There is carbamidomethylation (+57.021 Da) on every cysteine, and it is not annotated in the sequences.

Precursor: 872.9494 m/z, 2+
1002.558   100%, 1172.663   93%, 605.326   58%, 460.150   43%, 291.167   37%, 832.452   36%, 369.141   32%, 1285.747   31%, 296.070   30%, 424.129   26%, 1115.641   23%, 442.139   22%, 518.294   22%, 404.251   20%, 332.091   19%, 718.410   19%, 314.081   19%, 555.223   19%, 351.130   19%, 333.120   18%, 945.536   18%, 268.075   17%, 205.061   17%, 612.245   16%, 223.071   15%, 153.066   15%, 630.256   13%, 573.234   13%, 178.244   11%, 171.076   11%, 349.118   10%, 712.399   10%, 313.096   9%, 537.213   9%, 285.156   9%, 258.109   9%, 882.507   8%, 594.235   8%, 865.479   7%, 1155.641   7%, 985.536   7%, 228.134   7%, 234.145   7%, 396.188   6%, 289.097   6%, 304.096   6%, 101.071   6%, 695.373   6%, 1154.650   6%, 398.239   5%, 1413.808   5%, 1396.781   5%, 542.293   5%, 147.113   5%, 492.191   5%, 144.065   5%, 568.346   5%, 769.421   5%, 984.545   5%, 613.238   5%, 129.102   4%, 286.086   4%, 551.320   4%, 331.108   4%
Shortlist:
- (ac)-ECQLGLGLNISNIGSK 0.85
- another sequence or form 0.15
Monoisotopic mass: 1743.8825 Da
Precursor error: +1.0 ppm
Intensity explained: 68%
Bond coverage: 14 of 15
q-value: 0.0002
Precursor neutral mass: 1743.884 Da
Residues the ladder does not order: E1-C2
Fragment matches: 1002.558 y(10), 1172.663 y(12), 605.326 y(6), 460.150 b(3), 291.167 y(3), 832.452 y(8), 1285.747 y(13), 1115.641 y(11), 442.139 b(3)-H2O, 518.294 y(5), 404.251 y(4), 332.091 b(2), 718.410 y(7), 314.081 b(2)-H2O, 555.223 b(4)-H2O, 945.536 y(9), 612.245 b(5)-H2O, 630.256 b(5), 573.234 b(4), 285.156 int GLN, 1155.641 y(12)-NH3, 985.536 y(10)-NH3, 228.134 int LN, 234.145 y(2), 289.097 int CQ, 304.096 a(2), 101.071 imm(Q), 1154.650 y(12)-H2O, 398.239 int LGLN, 1413.808 y(14), 1396.781 y(14)-NH3, 147.113 y(1), 144.065 a(1), 984.545 y(10)-H2O, 129.102 y(1)-H2O

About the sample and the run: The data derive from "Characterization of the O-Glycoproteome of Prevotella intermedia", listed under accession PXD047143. Source organism: Prevotella intermedia ATCC 25611 = DSM 20706. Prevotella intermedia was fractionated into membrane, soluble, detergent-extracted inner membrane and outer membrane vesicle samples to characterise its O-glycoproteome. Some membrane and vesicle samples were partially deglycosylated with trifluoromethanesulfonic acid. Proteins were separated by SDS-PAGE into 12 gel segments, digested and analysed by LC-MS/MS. Recorded for this sample: strain: ATCC 25611. Digestion protease: trypsin. Acquired on Orbitrap Fusion Lumos.